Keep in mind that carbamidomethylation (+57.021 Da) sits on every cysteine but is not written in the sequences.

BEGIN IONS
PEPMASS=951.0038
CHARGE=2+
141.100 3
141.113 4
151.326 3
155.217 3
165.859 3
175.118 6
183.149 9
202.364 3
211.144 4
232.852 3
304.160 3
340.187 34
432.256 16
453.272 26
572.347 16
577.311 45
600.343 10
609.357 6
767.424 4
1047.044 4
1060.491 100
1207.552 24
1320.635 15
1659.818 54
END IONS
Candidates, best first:
1. IKPLELFPGETEDERK, probability 0.90
Theoretical neutral mass: 1899.9942 Da
Matched intensity: 71%
Cleavages seen: 5 of 15
Protein: Putative guanosine polyphosphate pyrophosphohydrolase/synthetase (NVIE_011070, A0A060HP45)
Residues: 136-151
Residues the ladder does not order: I1-K2, P3-E5, P8-D13, E14-K16
Labelled peaks: 1060.49 is y9, 1659.82 is y14, 340.19 is internal PLE, 453.27 is internal PLEL, 1207.55 is y10, 432.26 is y3, 1320.64 is y11, 183.15 is internal PL-28, 211.14 is internal PL

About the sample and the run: Material from Nitrososphaera viennensis EN76 was analysed. Sample conditions: strain: EN76; material: cells; treatment: copper limitation (TETA chelator); time: 13 days; extract: TRIzol protein extract. The digestion used trypsin. Instrument = Q Exactive Plus. Processing: isotope clusters collapsed and converted to charge 1; other peaks left as measured.